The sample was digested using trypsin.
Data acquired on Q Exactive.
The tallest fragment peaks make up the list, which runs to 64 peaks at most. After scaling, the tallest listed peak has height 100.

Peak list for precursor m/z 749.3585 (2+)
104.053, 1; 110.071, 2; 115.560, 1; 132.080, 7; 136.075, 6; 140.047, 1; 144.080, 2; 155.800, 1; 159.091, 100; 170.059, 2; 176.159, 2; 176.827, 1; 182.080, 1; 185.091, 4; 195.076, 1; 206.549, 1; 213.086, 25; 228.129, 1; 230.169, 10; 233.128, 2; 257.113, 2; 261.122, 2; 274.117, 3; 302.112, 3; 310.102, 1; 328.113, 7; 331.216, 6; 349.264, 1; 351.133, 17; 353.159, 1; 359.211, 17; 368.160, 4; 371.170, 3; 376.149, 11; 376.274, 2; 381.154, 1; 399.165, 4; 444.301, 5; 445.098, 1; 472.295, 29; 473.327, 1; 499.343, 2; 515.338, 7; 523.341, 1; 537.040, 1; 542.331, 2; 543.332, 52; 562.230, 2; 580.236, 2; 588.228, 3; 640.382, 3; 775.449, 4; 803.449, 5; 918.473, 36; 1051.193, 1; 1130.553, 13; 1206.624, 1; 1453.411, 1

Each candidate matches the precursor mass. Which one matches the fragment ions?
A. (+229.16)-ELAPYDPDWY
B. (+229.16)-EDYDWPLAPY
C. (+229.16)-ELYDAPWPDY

(A)
b and y ions with a match: 10 for A, 2 for B and 5 for C.

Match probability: 99%
Annotated peaks: 182.080 y(1), 368.160 y(2), 580.236 y(4), 359.211 b(1), 472.295 b(2), 543.332 b(3), 640.382 b(4), 803.449 b(5), 918.473 b(6), 1130.553 b(8), 562.230 y(4)-18, 331.216 a(1), 444.301 a(2), 515.338 a(3), 775.449 a(5), 185.091 DP-28 internal, 213.086 DP internal, 233.128 PY-28 internal, 261.122 PY internal, 274.117 DW-28 internal, 302.112 DW internal, 328.113 DPD internal, 376.149 PYD internal, 399.165 PDW internal, 588.228 PYDPD internal, 136.075 imm. Y, 159.091 imm. W, 230.169 intact tag